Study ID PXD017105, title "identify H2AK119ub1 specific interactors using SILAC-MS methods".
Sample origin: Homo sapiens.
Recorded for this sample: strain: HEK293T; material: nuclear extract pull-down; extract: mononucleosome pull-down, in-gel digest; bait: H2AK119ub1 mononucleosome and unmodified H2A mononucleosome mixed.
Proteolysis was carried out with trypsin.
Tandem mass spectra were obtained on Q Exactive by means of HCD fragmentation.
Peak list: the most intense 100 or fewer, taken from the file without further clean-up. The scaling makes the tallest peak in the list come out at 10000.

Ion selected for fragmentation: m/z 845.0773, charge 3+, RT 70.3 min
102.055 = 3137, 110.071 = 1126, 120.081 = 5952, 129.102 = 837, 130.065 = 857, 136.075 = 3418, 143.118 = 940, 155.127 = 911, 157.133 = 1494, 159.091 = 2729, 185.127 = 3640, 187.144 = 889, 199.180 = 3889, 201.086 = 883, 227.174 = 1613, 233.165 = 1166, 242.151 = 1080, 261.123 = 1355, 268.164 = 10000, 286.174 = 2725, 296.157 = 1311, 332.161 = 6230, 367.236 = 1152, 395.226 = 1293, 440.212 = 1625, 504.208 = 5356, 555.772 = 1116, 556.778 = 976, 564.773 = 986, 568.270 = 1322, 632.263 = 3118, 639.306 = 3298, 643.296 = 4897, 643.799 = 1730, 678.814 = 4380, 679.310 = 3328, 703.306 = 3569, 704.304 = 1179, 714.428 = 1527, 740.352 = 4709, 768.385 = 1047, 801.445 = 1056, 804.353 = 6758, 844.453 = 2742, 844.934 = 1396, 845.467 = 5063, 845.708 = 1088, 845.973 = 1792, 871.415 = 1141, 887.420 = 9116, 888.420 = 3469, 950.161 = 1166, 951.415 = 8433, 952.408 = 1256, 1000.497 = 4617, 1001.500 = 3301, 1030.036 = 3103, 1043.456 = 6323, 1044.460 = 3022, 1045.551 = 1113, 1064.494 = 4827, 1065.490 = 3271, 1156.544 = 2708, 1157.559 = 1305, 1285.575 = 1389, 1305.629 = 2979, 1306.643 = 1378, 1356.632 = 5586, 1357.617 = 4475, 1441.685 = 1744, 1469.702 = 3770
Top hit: ER[+10.0083]VPYTDDGLEAIIFTAQGDM[+15.9949]R[+10.0083], 99%
Molecular formula: C96[13C]12H169N21[15N]8O38S; Share of listed intensity explained: 74%; Bond coverage: 15 of 21; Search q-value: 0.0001; Protein match: Replication factor C subunit 2 (RFC2, P35250); Protein's organism: Homo sapiens; Neutral mass: 2532.210 Da; Order taken from the database: E1-R2, P4-D7, D8-G9, G19-D20
Fragment annotation:
| m/z | ion |
|---|---|
| 102.06 | a1 |
| 120.08 | immonium F |
| 136.08 | immonium Y |
| 185.13 | y1 |
| 199.18 | int. II-CO |
| 201.09 | int. EA |
| 227.17 | int. II |
| 261.12 | int. PY |
| 268.16 | a2 |
| 296.16 | b2 |
| 332.16 | y2 |
| 367.24 | a3 |
| 395.23 | b3 |
| 440.21 | y4-CH4SO |
| 504.21 | y4 |
| 568.27 | y5-CH4SO |
| 632.26 | y5 |
| 639.31 | y6-CH4SO |
| 643.30 | b11^2 |
| 643.80 | b11^2+i |
| 678.81 | b12^2 |
| 679.31 | b12^2+i |
| 703.31 | y6 |
| 704.30 | y6+i |
| 740.35 | y7-CH4SO |
| 804.35 | y7 |
| 871.42 | b7 |
| 887.42 | y8-CH4SO |
| 888.42 | y8-CH4SO+i |
| 951.42 | y8 |
| 1000.50 | y9-CH4SO |
| 1001.50 | y9-CH4SO+i |
| 1043.46 | b9 |
| 1044.46 | b9+i |
| 1064.49 | y9 |
| 1065.49 | y9+i |
| 1156.54 | b10 |
| 1285.58 | b11 |
| 1356.63 | b12 |
| 1469.70 | b13 |